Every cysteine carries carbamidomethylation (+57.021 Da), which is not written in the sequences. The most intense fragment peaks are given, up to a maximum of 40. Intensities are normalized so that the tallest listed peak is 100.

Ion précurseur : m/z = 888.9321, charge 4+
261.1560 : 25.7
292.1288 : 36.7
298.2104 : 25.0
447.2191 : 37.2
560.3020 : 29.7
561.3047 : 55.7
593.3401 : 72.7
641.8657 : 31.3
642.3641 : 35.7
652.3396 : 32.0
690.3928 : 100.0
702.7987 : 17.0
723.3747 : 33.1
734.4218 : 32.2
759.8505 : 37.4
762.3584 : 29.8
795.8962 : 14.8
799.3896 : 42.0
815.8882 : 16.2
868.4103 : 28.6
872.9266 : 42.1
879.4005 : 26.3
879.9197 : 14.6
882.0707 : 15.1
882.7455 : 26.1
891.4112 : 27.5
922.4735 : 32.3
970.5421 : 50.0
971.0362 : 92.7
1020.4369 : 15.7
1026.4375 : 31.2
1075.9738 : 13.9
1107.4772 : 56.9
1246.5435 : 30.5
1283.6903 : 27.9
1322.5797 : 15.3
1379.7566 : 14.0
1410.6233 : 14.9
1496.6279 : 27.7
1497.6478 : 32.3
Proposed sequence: LIAASSRPNQASSEGQFVVLSSSQSEESDLGEGGK via the M+1 peak [highly likely]
Mods: none; Monoisotopic mass: 3550.7023 Da; Backbone bonds with an ion: 14 of 34; Protein match: DCC-interacting protein 13-alpha (APPL1, Q9UKG1); Measured neutral mass: 3551.699 Da (M+1 peak); Order not shown by the fragments: L1-A3, A4-S13, E14-Q16, V19-L20, S23-Q24, S28-D29, G31-E32, G33-K35
Annotated peaks:
- y3+, 261.1560
- y5+, 447.2191
- y6+, 560.3020
- y8+, 762.3584
- y9+, 891.4112
- y10+, 1020.4369
- y11+, 1107.4772
- y13+, 1322.5797
- y15+, 1496.6279
- b3+, 298.2104
- b13+, 1283.6903
- b16++, 799.3896
- b17++, 872.9266
- b18++, 922.4735
- y6+ M+1, 561.3047

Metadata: The analysed material came from Homo sapiens. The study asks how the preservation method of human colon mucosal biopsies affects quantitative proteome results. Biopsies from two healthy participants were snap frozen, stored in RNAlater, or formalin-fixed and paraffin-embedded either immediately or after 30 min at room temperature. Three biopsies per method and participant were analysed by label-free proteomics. Sample details: material: colon mucosal biopsy (sigmoid colon); clinical group: healthy; treatment: RNAlater; time: 0 min before stabilization; method: label-free nanoLC-MS/MS, Q Exactive Plus, positive HCD. Cleavage enzyme: trypsin. Ion dissociation was performed by HCD.